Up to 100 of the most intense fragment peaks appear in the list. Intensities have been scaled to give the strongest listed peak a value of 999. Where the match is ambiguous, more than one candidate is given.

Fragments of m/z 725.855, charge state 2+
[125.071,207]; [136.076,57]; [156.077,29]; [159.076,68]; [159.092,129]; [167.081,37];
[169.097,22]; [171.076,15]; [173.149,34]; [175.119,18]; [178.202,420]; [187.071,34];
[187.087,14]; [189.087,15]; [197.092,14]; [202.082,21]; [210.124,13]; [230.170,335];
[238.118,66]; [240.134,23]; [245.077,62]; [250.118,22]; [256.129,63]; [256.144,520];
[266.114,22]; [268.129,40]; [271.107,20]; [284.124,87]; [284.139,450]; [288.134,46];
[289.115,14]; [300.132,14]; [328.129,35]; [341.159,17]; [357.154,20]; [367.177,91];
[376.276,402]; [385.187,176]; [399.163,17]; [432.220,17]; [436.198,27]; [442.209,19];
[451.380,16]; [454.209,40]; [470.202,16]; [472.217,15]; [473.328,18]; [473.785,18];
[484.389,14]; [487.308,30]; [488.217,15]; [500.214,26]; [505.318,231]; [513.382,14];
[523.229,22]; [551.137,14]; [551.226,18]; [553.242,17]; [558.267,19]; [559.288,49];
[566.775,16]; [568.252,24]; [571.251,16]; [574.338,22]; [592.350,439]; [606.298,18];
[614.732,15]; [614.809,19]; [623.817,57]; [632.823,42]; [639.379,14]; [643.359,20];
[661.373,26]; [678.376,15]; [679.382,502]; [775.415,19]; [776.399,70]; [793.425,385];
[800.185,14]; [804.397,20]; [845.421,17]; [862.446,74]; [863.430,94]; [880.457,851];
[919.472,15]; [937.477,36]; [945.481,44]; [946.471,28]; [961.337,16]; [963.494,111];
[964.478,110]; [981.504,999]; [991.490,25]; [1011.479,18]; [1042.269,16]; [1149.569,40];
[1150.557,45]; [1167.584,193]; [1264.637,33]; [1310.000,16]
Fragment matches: 159.076 a2 | 159.092 W immonium | 169.097 internal-AP | 171.076 internal-TS-H2O | 187.071 b2 | 189.087 internal-TS | 202.082 internal-SN | 230.170 whole tag | 256.129 a3 | 256.144 internal-PW-CO | 266.114 b3-H2O | 284.124 b3 | 284.139 internal-PW | 288.134 internal-WT | 289.115 internal-SNS | 367.177 internal-PWT-H2O | 376.276 y1 | 385.187 internal-PWT | 432.220 y6-NH3 2+ | 442.209 a4 | 470.202 b4 | 472.217 internal-PWTS | 487.308 y2-H2O | 505.318 y2 | 553.242 b5-H2O | 571.251 b5 | 574.338 y3-H2O | 592.350 y3 | 623.817 y9-H2O 2+ | 632.823 y9 2+ | 661.373 y4-H2O | 679.382 y4 | 775.415 y5-H2O | 776.399 y5-NH3 | 793.425 y5 | 862.446 y6-H2O | 863.430 y6-NH3 | 880.457 y6 | 963.494 y7-H2O | 964.478 y7-NH3 | 981.504 y7 | 1149.569 y8-H2O | 1150.557 y8-NH3 | 1167.584 y8 | 1264.637 y9
Candidate sequences:
* DAPWTSNSSEK(+229.16) (0.99)
Chemical formula: C59[13C]4H96N15[15N]O23; Theoretical neutral mass: 1449.6939 Da; Share of listed intensity explained: 79%; Protein: Vigilin (Hdlbp, Q8VDJ3); Organism: Mus musculus; Order not fixed by the main ion series: D1-A2

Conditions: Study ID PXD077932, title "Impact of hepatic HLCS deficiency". Sample organism: Mus musculus. Conditions of this sample: run type: fraction series; material: liver; genotype: Hlcs floxed; time: 24 h fasted; tmt mix: eGFP-injected control and iCre-injected Hlcs liver knockout; fraction: 8. Peptides were produced with trypsin as the protease. MS/MS on Orbitrap Fusion Lumos, fragmentation by HCD.